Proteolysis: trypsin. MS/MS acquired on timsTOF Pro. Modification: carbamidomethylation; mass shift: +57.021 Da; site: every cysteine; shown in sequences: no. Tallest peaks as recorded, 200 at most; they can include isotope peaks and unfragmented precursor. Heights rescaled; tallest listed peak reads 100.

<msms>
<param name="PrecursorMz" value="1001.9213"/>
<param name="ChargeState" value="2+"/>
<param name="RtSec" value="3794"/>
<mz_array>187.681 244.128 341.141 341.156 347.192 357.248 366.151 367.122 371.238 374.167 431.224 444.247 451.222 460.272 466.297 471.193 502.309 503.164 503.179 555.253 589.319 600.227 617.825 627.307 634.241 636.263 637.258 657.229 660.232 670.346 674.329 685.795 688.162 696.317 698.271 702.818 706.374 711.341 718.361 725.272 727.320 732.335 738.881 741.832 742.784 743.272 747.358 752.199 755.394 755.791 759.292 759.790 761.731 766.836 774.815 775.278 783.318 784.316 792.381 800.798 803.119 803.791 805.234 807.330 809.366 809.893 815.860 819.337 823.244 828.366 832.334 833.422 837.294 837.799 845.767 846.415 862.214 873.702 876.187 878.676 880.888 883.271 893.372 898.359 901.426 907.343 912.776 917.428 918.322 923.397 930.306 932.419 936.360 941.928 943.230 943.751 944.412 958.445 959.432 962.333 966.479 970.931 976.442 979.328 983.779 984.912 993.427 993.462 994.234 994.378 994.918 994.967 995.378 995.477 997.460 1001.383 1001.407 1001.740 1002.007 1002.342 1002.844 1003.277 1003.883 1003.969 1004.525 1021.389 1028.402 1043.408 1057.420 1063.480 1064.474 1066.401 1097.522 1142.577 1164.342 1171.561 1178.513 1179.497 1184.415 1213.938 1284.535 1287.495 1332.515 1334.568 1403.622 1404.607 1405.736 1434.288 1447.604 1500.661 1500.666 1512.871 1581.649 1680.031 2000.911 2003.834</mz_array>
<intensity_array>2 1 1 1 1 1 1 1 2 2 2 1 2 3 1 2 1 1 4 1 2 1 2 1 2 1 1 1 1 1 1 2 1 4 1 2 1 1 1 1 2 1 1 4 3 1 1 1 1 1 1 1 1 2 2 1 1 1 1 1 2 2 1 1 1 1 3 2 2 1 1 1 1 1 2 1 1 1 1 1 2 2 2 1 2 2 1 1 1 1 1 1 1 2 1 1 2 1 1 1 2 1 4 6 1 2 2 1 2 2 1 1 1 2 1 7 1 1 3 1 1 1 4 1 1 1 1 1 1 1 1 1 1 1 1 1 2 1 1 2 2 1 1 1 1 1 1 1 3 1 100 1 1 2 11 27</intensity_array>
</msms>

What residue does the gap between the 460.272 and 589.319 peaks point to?
A gap of 129.047 fits glutamate (E), residue mass 129.043.

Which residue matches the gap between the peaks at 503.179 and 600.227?
That is a gap of 97.048, so it matches proline (P) (residue mass 97.053).

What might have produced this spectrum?
(-17.03)-QDFEPPQDSEEEELEAK
Estimated confidence: secure

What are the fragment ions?
* 347.192 = y_3
* 460.272 = y_4
* 589.319 = y_5
* 718.361 = y_6
* 976.442 = y_8
* 1063.480 = y_9
* 1178.513 = y_10
* 1403.622 = y_12
* 1500.666 = y_13
* 503.179 = b_4
* 600.227 = b_5
* 958.445 = y_8-H2O
* 959.432 = y_8-NH3
* 741.832 = y_13-H2O 2+
* 807.330 = b_7-H2O
* 993.427 = parent-NH3 2+

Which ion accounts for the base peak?
m/z 1500.666 is identified as y_13, representing the last 13 residues (PPQDSEEEELEAK), charge 1+.

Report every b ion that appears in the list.
b4 and b5.